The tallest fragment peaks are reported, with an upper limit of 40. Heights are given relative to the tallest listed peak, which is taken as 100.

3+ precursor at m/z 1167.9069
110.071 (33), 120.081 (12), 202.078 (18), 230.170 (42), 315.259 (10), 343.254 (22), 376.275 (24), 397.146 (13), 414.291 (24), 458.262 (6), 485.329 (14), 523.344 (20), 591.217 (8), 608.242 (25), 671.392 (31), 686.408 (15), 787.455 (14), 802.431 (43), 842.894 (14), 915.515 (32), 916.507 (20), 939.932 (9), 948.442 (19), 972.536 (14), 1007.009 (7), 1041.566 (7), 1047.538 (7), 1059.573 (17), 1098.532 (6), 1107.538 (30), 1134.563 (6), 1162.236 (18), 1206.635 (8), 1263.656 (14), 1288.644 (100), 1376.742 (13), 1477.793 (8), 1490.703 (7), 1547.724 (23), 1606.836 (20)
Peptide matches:
* [TMT6plex]-LAAGEMIGSFGLTEPNHGSDPGSMETYFK[TMT6plex] | 99%
Formula: C149[13C]8H239N35[15N]2O49S2
Mass error: -0.3 ppm
Cleavages seen: 23 of 28
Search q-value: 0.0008
Measured neutral mass: 3500.699 Da
Order not shown by the fragments: G4-E5, P15-N16, S19-D20, P21-G22, M24-E25
Labelled peaks:
mz,ion
110.071,H immonium
120.081,F immonium
230.170,cleaved tag
315.259,a1
343.254,b1
376.275,y1
397.146,int(HGSD)
414.291,b2
485.329,b3
523.344,y2
608.242,int(PNHGSD)
671.392,b5
686.408,y3
787.455,y4
802.431,b6
842.894,y13^2
915.515,b7
939.932,y15-17^2
948.442,y15^2
972.536,b8
1041.566,b9-18
1047.538,y6
1059.573,b9
1098.532,b20-18^2
1107.538,b20^2
1134.563,y7
1162.236,prec-17^3
1206.635,b10
1263.656,b11
1288.644,y9
1376.742,b12
1477.793,b13
1490.703,y11
1547.724,y12
1606.836,b14

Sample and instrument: This sample is of Chryseobacterium sp. P567 origin. Sample conditions: strain: WX1; material: cells; time: 24 h; medium: doxycycline degradation medium. Protease used: trypsin. Instrument: Orbitrap Exploris 480; fragmentation: HCD.